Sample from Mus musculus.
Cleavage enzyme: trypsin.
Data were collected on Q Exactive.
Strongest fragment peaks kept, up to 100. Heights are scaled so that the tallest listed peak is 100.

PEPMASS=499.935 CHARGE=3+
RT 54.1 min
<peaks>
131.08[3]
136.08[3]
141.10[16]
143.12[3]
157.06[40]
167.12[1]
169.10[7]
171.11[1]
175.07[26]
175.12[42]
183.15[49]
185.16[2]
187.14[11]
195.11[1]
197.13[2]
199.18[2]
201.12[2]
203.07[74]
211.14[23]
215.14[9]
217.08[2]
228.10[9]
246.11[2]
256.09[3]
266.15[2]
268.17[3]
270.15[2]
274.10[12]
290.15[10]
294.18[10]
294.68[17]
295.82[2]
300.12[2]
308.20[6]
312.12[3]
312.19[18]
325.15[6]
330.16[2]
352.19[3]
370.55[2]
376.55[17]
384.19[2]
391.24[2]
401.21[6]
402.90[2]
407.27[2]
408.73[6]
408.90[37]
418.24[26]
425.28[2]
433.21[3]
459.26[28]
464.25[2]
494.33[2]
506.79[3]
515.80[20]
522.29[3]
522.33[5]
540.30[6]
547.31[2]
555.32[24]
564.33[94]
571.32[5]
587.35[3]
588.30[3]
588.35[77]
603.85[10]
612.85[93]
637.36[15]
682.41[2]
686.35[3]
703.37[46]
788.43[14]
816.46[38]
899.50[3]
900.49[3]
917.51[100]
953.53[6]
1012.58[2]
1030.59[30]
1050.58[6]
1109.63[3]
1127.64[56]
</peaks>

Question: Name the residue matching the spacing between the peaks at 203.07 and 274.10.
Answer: The gap equals 71.03 and corresponds to alanine (A), which has a residue mass of 71.04.

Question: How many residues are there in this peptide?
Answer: Peptide length = 14 residues.

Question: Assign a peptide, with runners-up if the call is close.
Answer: SDAPPLTLDGIKDR (confidence 0.99)

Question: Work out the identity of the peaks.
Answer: y1+ at 175.12 | y2+ at 290.15 | y3+ at 418.24 | y5+ at 588.35 | y5++ at 294.68 | y6+ at 703.37 | y6++ at 352.19 | y7+ at 816.46 | y7++ at 408.73 | y8+ at 917.51 | y8++ at 459.26 | y9+ at 1030.59 | y9++ at 515.80 | y10+ at 1127.64 | y10++ at 564.33 | y11++ at 612.85 | y11+++ at 408.90 | b2+ at 203.07 | b3+ at 274.10 | y3-NH3+ at 401.21 | y5-NH3+ at 571.32 | y6-NH3+ at 686.35 | y8-H2O+ at 899.50 | y9-H2O+ at 1012.58 | y9-H2O++ at 506.79 | y10-H2O+ at 1109.63 | y10-H2O++ at 555.32 | y11-H2O++ at 603.85 | b3-H2O+ at 256.09 | a2+ at 175.07 | a3+ at 246.11 | internal AP-CO at 141.10 | internal GI-CO at 143.12 | internal PP-CO at 167.12 | internal AP at 169.10 | internal GI at 171.11 | internal PL-CO at 183.15 | internal LT-CO at 187.14 | internal PP at 195.11 | internal LT-H2O at 197.13 | internal PL at 211.14 | internal LT at 215.14 | internal APP at 266.15 | internal PLT-H2O at 294.18 | internal PPL at 308.20 | internal PLT at 312.19 | internal TLD at 330.16 | internal PLTL at 425.28 | internal PPLTL at 522.33 | internal PLTLD at 540.30 | internal PPLTLD at 637.36